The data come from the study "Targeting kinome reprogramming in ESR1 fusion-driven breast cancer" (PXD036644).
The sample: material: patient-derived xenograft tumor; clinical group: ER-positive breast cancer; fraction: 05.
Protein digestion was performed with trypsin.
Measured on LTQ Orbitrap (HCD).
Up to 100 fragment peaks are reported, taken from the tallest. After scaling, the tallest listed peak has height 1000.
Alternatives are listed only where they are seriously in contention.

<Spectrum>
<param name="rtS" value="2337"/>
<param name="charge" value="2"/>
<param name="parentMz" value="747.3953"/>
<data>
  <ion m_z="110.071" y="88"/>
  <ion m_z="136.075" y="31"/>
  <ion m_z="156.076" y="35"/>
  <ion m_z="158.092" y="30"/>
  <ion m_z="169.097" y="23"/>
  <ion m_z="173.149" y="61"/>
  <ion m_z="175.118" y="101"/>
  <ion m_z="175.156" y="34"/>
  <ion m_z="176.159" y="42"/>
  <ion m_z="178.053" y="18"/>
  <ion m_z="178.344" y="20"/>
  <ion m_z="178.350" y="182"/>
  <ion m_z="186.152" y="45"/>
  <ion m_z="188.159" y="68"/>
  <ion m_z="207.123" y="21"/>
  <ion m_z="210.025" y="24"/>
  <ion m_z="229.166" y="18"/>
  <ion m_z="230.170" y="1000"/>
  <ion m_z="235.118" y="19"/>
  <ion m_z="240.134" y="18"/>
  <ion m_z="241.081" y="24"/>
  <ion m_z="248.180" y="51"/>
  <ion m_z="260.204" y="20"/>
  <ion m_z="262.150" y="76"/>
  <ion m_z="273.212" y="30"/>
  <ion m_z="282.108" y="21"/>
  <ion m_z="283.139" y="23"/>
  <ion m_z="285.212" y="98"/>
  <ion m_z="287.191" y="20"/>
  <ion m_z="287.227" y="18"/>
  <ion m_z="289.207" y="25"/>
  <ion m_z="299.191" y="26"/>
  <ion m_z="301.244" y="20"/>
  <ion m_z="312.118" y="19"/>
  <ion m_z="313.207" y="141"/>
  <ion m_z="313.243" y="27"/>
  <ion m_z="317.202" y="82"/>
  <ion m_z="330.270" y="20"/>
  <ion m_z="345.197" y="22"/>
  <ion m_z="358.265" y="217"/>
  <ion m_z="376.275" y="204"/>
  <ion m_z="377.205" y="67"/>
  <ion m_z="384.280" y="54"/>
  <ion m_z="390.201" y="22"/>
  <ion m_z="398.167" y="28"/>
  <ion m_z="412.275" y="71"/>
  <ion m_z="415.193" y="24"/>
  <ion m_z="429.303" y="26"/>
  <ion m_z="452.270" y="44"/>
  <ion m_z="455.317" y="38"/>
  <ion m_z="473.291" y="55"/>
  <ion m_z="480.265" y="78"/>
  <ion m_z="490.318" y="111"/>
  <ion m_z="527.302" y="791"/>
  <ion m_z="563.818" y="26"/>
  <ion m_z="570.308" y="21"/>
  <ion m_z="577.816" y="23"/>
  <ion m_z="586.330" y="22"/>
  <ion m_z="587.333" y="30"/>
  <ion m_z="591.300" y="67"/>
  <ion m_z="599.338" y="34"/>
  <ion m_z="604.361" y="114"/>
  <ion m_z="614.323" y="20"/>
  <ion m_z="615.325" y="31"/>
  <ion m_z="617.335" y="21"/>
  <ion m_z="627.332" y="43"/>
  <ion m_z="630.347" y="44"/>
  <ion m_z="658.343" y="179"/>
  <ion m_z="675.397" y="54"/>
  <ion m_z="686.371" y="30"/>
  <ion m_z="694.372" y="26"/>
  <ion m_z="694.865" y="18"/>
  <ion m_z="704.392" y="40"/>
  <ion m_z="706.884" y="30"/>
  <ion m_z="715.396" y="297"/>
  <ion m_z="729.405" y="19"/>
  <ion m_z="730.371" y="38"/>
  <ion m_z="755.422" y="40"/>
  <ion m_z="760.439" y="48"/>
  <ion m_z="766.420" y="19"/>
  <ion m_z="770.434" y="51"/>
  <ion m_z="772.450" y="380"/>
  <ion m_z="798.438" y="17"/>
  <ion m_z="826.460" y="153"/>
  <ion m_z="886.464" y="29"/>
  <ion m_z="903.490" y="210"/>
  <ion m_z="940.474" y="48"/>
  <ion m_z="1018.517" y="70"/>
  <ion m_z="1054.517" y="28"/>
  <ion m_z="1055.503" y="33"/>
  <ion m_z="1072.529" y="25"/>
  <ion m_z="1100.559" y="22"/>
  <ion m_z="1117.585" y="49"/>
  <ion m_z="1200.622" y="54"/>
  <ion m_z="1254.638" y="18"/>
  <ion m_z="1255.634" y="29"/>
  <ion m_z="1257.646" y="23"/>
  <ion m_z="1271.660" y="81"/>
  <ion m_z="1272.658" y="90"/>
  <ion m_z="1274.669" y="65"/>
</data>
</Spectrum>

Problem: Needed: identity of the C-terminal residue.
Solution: The residue is lysine (K).

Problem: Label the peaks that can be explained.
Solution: y1 (376.275), y2 (490.318), y3 (604.361), y4 (675.397), y5 (772.450), y6 (903.490), y7 (1018.517), y8 (1117.585), b1 (377.205), b3 (591.300), y1-18 (358.265), y2-17 (473.291), y3-17 (587.333), y5-17 (755.422), y6-17 (886.464), y8-17 (1100.559), b2-64 (412.275), b3-64 (527.302), b4-64 (658.343), b7-64 (940.474), b8-64 (1054.517), prec-64^2+ (715.396), internal PAN (283.139), cleaved tag (230.170)

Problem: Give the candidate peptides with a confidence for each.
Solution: [+229.1629]-M[+15.9949]VDMPANNK[+229.1629] (high)

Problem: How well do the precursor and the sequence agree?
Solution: Calc. m/z 747.3965, error -1.6 ppm.

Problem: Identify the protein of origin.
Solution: Methyltransferase-like 26 (METTL26, Q96S19, Homo sapiens), residues 189 to 197 (not unique: other genes encoding it, 1).

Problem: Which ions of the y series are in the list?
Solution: y1, y2, y3, y4, y5, y6, y7 and y8.

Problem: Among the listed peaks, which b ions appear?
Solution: b1 and b3.